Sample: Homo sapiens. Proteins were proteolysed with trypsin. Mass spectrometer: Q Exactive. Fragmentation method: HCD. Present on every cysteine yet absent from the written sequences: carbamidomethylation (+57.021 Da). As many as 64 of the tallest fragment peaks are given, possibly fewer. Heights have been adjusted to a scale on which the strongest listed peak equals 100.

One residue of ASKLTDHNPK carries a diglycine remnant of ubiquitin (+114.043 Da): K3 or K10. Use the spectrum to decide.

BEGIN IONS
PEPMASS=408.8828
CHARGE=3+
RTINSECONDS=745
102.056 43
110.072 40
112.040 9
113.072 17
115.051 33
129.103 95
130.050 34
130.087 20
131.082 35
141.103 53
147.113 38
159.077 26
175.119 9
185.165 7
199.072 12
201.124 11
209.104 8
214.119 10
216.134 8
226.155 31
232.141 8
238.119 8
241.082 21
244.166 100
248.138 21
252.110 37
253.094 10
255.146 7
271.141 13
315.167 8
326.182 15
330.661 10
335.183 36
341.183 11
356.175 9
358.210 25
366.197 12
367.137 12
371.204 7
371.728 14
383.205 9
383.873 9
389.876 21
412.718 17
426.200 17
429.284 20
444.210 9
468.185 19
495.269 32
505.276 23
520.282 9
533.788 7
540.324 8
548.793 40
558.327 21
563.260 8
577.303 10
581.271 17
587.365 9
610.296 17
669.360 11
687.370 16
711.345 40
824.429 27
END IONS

The modification is placed on K3, which gives ASK[+114.0429]LTDHNPK. Localization to K3 is in line with y1 at 147.113, y2 at 244.166 and y6 at 711.345; localization to K10 is not.

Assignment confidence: high
Annotated peaks:
- y2, 244.17
- y1-18, 129.10
- immonium H, 110.07
- y6, 711.35
- y1, 147.11
- a2, 131.08
- y4, 495.27
- y2-18, 226.16
- y7, 824.43
- b2, 159.08
- y3, 358.21
- y4^2, 248.14
- y1-17, 130.09
- internal TDHN, 468.19
- y7^2, 412.72
- y5, 610.30
- internal DHN, 367.14
- y3-17, 341.18
- y9^2, 577.30
- b3-18, 383.21
- y6^2, 356.18
- y8^2, 533.79